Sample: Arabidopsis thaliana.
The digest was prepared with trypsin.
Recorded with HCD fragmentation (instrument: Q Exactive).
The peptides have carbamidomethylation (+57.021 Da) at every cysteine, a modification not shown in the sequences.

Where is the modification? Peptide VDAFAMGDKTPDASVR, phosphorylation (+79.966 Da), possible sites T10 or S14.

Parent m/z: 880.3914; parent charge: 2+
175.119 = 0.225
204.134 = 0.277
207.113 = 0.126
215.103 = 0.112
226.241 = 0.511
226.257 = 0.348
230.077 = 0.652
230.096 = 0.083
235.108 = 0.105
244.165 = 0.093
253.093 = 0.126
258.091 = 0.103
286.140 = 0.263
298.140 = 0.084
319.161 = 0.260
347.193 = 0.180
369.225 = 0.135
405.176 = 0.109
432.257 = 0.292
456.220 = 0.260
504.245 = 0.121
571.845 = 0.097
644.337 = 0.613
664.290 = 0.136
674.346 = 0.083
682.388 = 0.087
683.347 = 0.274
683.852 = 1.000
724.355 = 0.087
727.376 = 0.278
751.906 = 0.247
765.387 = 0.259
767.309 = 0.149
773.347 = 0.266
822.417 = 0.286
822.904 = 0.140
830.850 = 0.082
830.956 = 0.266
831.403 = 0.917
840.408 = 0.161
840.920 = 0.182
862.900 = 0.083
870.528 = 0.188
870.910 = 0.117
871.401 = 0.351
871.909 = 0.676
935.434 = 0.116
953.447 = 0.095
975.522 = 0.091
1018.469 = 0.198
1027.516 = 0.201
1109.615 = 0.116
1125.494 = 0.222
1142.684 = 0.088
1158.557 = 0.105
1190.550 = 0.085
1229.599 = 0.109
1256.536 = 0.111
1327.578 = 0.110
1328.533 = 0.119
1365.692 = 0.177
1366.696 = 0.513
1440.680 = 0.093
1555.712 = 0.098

Localization to T10 is in line with y_4 at 432.257, y_6 at 644.337 and b_12 at 1328.533; localization to S14 is not. site: T10 | peptide: VDAFAMGDKT(ph)PDASVR.

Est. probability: 0.99
What each peak is: 175.119 [y_1 +R]; 432.257 [y_4 +ASV]; 644.337 [y_6 +PD]; 953.447 [y_8 +KT(ph)]; 1125.494 [y_10 +GD]; 1256.536 [y_11 +M]; 1327.578 [y_12 +A]; 664.290 [y_12^2]; 773.347 [y_14^2 +AF]; 830.850 [y_15^2 +D]; 215.103 [b_2 +VD]; 286.140 [b_3 +A]; 504.245 [b_5 +FA]; 935.434 [b_9]; 1328.533 [b_12 +T(ph)PD]; 727.376 [y_7-H3PO4]; 1027.516 [y_10-H3PO4]; 1158.557 [y_11-H3PO4]; 1229.599 [y_12-H3PO4]; 724.355 [y_14-H3PO4^2]; 1018.469 [b_10-H3PO4]; 831.403 [precursor-H3PO4^2]; 405.176 [internal DAFA]